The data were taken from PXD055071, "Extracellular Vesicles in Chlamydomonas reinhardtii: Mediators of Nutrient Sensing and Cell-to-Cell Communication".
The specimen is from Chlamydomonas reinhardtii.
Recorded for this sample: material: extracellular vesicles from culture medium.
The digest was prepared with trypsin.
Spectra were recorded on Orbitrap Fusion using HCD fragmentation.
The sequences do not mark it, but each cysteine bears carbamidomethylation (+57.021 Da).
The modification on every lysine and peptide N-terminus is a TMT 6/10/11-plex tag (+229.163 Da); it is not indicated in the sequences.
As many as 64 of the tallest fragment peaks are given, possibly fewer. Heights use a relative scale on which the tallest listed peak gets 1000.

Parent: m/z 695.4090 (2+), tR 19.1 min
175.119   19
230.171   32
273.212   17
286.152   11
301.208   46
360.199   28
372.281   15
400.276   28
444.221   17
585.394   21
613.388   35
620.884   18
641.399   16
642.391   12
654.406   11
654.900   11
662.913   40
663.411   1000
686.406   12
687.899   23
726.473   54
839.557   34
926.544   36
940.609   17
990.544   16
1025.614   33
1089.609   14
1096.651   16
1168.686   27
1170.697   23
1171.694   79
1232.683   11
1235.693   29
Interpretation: AVGGVLITM(+15.99)QR
Probability: 99%
Competing matches: none found
Modifications: oxidation on M9; Cleavages seen: 7 of 10; Precursor neutral mass: 1388.803 Da
Explained peaks:
* 175.12 = y1
* 230.17 = whole tag
* 273.21 = a1
* 286.15 = y2-NH3
* 301.21 = b1
* 372.28 = a2
* 400.28 = b2
* 585.39 = a5
* 613.39 = b5
* 663.41 = precursor-CH4SO^2
* 686.41 = precursor-H2O^2
* 726.47 = b6
* 839.56 = b7
* 926.54 = y9-CH4SO
* 940.61 = b8
* 990.54 = y9
* 1025.61 = y10-CH4SO
* 1089.61 = y10